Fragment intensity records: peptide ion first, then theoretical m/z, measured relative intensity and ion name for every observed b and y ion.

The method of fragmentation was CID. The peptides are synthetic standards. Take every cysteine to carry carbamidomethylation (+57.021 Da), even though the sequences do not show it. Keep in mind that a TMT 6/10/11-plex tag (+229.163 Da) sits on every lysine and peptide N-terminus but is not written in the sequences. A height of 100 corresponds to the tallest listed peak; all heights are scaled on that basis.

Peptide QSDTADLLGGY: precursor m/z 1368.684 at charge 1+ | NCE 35
847.399 / 100.0 [b6]
1073.568 / 75.0 [b8]
960.484 / 56.0 [b7]
1187.611 / 45.0 [b10]
560.288 / 28.0 [b3]
1130.589 / 28.0 [b9]
732.373 / 10.0 [b5]
661.335 / 9.0 [b4]
445.261 / 2.0 [b2]
1011.463 / 1.0 [y10]

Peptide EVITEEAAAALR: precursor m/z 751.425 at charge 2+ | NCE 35
1143.637 / 100.0 [y11]
931.484 / 88.0 [y9]
1044.568 / 86.0 [y10]
572.352 / 65.0 [y6]
359.240 / 61.0 [y3]
458.281 / 60.0 [b2]
571.365 / 52.0 [b3]
930.498 / 51.0 [b6]
701.394 / 44.0 [y7]
501.314 / 41.0 [y5]
801.456 / 41.0 [b5]
1072.572 / 30.0 [b8]
1214.647 / 29.0 [b10]
672.413 / 25.0 [b4]
1001.535 / 25.0 [b7]
830.437 / 23.0 [y8]
430.277 / 20.0 [y4]
1327.731 / 11.0 [b11]
288.203 / 2.0 [y2]

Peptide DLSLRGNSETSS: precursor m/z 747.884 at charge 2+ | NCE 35
601.322 / 100.0 [b9^2]
695.362 / 86.0 [b11^2]
1150.570 / 70.0 [y11]
345.197 / 60.0 [b1]
681.269 / 43.0 [y7]
651.846 / 40.0 [b10^2]
1037.486 / 26.0 [y10]
545.313 / 24.0 [b3]
658.397 / 24.0 [b4]
536.801 / 18.0 [b8^2]
458.281 / 15.0 [b2]
814.498 / 15.0 [b5]
950.454 / 13.0 [y9]
837.370 / 10.0 [y8]
493.285 / 9.0 [b7^2]
1201.637 / 9.0 [b9]
510.204 / 4.0 [y5]
519.247 / 4.0 [y10^2]
985.563 / 4.0 [b7]
436.264 / 3.0 [b6^2]
871.520 / 3.0 [b6]
1302.685 / 3.0 [b10]
575.789 / 2.0 [y11^2]
1072.595 / 2.0 [b8]
294.130 / 1.0 [y3]
475.731 / 1.0 [y9^2]